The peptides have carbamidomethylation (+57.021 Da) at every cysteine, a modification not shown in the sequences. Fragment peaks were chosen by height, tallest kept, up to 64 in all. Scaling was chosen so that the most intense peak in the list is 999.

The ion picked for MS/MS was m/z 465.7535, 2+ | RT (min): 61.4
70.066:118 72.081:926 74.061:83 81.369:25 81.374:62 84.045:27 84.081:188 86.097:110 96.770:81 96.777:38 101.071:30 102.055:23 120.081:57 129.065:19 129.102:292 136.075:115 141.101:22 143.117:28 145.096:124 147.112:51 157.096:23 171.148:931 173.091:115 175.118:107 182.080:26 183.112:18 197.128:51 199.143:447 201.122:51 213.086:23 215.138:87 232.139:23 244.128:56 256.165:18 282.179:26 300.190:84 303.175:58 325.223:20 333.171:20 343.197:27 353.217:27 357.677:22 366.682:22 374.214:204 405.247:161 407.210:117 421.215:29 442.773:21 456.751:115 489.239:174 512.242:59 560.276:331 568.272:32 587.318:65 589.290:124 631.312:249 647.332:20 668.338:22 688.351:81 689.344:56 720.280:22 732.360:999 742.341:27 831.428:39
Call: VVTAADAAGR
Confidence: 0.99
Competing matches: none found
Chemical formula: C38H67N13O14
Theoretical neutral mass: 929.4930 Da
Mass error: -0.6 ppm
Matched intensity: 71%
Backbone bonds with an ion: 9 of 9
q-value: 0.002
Peptide ends: one end was not made by the enzyme
Residues the ladder does not order: none
What each peak is:
70.066 118 none
72.081 926 V immonium
74.061 83 T immonium
81.369 25 none
81.374 62 none
84.045 27 none
84.081 188 none
86.097 110 none
96.770 81 none
96.777 38 none
101.071 30 int(AG-CO)
102.055 23 none
120.081 57 none
129.065 19 int(AG)
129.102 292 none
136.075 115 none
141.101 22 none
143.117 28 none
145.096 124 int(TA-CO)
147.112 51 none
157.096 23 none
171.148 931 a2
173.091 115 int(TA)
175.118 107 y1
182.080 26 none
183.112 18 int(VT-H2O)
197.128 51 none
199.143 447 b2
201.122 51 int(VT)
213.086 23 none
215.138 87 none
232.139 23 y2
244.128 56 int(TAA)
256.165 18 none
282.179 26 b3-H2O
300.190 84 b3
303.175 58 y3
325.223 20 none
333.171 20 none
343.197 27 int(VTAA)
353.217 27 b4-H2O
357.677 22 y8-H2O 2+
366.682 22 y8 2+
374.214 204 y4
405.247 161 none
407.210 117 y9-H2O 2+
421.215 29 none
442.773 21 none
456.751 115 prec-H2O 2+
489.239 174 y5
512.242 59 none
560.276 331 y6
568.272 32 none
587.318 65 none
589.290 124 none
631.312 249 y7
647.332 20 none
668.338 22 none
688.351 81 none
689.344 56 none
720.280 22 none
732.360 999 y8
742.341 27 none
831.428 39 y9

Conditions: Recorded for this sample: organism: Synechococcus; treatment: cyanophage infection. The proteins had been digested by trypsin. Instrument and fragmentation method: Q Exactive, HCD.